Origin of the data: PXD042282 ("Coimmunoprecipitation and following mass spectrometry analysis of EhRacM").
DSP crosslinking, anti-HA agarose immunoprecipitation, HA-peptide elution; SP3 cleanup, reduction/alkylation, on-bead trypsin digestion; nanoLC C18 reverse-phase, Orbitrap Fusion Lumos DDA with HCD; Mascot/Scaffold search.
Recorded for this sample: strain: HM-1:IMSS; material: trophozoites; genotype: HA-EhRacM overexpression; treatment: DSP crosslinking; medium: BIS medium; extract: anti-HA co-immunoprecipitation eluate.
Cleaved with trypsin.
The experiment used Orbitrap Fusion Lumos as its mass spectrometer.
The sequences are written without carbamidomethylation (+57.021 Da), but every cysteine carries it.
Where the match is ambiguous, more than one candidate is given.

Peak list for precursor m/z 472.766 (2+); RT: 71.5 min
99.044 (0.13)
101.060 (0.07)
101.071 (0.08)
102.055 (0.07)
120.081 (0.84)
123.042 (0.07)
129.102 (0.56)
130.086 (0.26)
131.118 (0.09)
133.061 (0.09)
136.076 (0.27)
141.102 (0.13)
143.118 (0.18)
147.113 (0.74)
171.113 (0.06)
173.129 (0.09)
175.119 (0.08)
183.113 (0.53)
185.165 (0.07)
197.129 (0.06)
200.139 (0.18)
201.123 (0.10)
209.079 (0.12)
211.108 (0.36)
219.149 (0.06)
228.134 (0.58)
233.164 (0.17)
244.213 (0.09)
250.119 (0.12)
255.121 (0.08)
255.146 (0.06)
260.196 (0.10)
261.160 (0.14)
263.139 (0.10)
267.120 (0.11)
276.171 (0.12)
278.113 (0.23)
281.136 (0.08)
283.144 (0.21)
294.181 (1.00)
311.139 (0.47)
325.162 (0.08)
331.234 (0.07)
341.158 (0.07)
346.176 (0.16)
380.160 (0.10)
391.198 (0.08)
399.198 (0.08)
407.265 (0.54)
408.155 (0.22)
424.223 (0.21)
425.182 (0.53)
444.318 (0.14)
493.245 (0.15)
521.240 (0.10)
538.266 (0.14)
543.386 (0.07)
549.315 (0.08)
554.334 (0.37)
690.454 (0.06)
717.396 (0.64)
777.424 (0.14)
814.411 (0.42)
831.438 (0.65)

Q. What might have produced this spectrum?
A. LNYFLFK
Probability correct: 99%
Lower-ranked matches: none close

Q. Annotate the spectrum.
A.
* 120.081 = imm F
* 129.102 = y1-H2O
* 130.086 = y1-NH3
* 136.076 = imm Y
* 147.113 = y1
* 200.139 = a2
* 211.108 = b2-NH3
* 228.134 = b2
* 233.164 = int FL-CO
* 250.119 = int NY-CO
* 261.160 = int FL
* 276.171 = y2-H2O
* 278.113 = int NY
* 283.144 = int YF-CO
* 294.181 = y2
* 311.139 = int YF
* 391.198 = b3
* 407.265 = y3
* 424.223 = int YFL
* 425.182 = int NYF
* 521.240 = b4-NH3
* 538.266 = b4
* 554.334 = y4
* 717.396 = y5
* 814.411 = y6-NH3
* 831.438 = y6